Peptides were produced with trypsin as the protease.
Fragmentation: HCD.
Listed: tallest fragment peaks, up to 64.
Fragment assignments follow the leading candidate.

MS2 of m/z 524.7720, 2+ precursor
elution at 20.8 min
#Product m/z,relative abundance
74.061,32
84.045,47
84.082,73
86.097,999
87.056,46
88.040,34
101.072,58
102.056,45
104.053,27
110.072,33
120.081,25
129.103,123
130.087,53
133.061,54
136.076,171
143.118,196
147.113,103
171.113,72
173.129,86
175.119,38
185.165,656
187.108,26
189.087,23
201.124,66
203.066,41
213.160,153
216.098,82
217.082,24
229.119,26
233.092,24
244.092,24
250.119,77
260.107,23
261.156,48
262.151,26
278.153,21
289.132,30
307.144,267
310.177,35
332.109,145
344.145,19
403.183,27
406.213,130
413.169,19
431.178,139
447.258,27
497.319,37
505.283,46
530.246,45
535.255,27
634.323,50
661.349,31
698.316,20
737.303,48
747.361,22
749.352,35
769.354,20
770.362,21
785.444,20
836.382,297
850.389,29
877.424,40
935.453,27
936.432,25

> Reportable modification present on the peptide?
Yes, this peptide carries carbamidomethylation on C8.

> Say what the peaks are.
y1+ (147.11), y2+ (307.14), y3+ (406.21), y4+ (505.28), y5+ (634.32), y6+ (749.35), y7+ (836.38), y8+ (935.45), b2+ (213.16), y1-H2O+ (129.10), y1-NH3+ (130.09), y2-H2O+ (289.13), a2+ (185.17), internal-VS (187.11), internal-EV-CO (201.12), internal-SD (203.07), internal-EV (229.12), internal-VC[Carbamidomethyl] (260.11), internal-SDE (332.11), internal-DEV (344.15), internal-VSDE (431.18), imm E-H2O (84.05), imm K-NH3 (84.08), imm L/I (86.10), imm D (88.04), imm E (102.06)

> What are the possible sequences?
* LVSDEVVC[Carbamidomethyl]K - almost certain

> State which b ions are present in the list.
b2.

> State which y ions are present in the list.
y1, y2, y3, y4, y5, y6, y7 and y8.